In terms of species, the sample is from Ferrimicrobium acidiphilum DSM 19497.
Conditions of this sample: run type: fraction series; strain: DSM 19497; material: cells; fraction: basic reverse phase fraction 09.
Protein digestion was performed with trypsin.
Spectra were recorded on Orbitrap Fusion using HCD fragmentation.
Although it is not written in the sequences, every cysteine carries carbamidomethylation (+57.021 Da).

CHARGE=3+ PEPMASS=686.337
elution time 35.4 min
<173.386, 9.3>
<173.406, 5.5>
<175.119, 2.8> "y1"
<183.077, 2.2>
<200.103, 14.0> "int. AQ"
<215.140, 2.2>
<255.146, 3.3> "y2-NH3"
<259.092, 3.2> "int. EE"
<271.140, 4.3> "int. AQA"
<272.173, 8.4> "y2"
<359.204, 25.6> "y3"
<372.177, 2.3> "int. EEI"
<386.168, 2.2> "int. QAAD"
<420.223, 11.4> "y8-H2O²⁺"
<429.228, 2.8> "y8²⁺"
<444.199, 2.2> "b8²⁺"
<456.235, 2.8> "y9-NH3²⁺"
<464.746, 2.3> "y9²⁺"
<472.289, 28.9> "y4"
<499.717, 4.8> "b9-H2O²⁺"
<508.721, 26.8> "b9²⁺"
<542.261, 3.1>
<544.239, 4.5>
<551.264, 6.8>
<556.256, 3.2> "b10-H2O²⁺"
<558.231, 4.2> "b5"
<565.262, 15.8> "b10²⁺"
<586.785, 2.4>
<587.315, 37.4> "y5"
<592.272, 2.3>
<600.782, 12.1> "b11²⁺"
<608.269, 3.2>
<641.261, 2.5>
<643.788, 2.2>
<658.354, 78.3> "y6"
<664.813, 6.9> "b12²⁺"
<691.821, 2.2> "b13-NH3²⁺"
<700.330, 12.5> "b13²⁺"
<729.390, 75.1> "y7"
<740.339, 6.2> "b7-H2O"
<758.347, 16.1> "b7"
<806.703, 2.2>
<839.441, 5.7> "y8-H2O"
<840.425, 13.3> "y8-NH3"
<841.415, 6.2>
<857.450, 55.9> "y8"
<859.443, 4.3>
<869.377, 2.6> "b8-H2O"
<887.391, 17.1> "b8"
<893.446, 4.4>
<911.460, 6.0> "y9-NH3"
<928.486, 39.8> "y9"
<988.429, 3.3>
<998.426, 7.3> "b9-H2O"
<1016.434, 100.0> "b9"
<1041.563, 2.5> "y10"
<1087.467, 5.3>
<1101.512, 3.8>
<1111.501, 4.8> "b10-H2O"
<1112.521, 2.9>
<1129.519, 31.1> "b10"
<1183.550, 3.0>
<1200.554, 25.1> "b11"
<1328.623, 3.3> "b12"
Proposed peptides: {"GFDHTTVEEIAQAADISPR": 0.99}
Chemical formula: C88H137N25O32
Intensity explained: 90%
From protein: TetR family protein (FEAC_14420, A0A0D8FU48)
Observed mass: 2055.989 Da
Residues the ladder does not order: G1-T5, T6-V7